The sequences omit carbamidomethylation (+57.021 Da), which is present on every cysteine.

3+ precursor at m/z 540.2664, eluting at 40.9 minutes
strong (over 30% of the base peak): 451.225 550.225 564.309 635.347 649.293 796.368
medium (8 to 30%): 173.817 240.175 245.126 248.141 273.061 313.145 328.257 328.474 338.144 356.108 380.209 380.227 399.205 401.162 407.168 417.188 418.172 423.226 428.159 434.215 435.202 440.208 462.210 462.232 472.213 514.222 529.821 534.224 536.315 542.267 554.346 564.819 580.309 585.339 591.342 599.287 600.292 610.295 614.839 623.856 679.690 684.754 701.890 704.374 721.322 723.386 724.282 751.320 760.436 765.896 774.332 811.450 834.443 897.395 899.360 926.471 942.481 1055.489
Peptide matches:
1. HAELIASTFVDQCK (confident)
Elemental formula: C70H111N19O23S
Calculated monoisotopic mass: 1617.7821 Da
Share of listed intensity explained: 50%
Cleavages seen: 9 of 13
Protein match: Ataxin-10 (ATXN10, Q9UBB4)
Peak annotations:
451.225 → b4
649.293 → y5
564.309 → b5
550.225 → y4
635.347 → b6
796.368 → y6
338.144 → b3
418.172 → y3-NH3
536.315 → a5
897.395 → y7
435.202 → y3
704.374 → b7-H2O
417.188 → y3-H2O
1055.489 → y9
440.208 → y7-H2O^2

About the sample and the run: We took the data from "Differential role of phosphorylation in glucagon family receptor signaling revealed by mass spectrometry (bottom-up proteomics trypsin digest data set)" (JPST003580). Source organism: Homo sapiens. The sample: strain: FreeStyle 293-F; material: cells; treatment: vehicle (DMSO); time: 10 min. The peptides come from proteins digested with trypsin.